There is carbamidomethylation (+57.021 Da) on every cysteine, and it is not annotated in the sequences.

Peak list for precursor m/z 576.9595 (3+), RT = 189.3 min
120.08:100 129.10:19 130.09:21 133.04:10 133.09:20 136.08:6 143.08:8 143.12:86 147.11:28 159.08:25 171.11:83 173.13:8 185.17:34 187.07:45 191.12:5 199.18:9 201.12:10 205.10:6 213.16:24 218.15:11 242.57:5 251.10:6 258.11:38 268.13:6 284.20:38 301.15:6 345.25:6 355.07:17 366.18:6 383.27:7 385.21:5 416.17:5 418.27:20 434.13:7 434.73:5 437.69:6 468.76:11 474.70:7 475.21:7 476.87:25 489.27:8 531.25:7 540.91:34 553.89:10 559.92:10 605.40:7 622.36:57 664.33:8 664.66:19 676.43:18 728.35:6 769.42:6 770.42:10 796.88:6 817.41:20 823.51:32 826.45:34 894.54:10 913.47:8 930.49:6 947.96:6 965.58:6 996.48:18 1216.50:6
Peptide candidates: {"AVLVTGCDSGFGFSLAK": "99%"}
Mods: only the fixed ones; Error: +0.8 ppm; Protein's organism: Homo sapiens; Order not shown by the fragments: A1-V2, T5-D8, G12-F13, S14-L15
Explained peaks: Imm-F at 120.08; y1-H2O at 129.10; y1-NH3 at 130.09; Imm-C(cam) at 133.04; a2 at 143.12; y1 at 147.11; internal TG at 159.08; b2 at 171.11; internal VL-CO at 185.17; y2-NH3 at 201.12; internal GF at 205.10; internal VL at 213.16; y2 at 218.15; b3 at 284.20; b4 at 383.27; y7++ at 385.21; y4 at 418.27; internal TGCD at 434.13; y6 at 622.36; y7 at 769.42; y8 at 826.45; y9 at 913.47

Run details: The specimen is from Homo sapiens. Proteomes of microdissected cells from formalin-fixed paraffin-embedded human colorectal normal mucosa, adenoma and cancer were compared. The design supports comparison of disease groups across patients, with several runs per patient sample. Sample details: material: colorectal tissue, microdissected cells (FFPE); clinical group: adenoma. The digest was prepared with trypsin. Precursors were fragmented using HCD.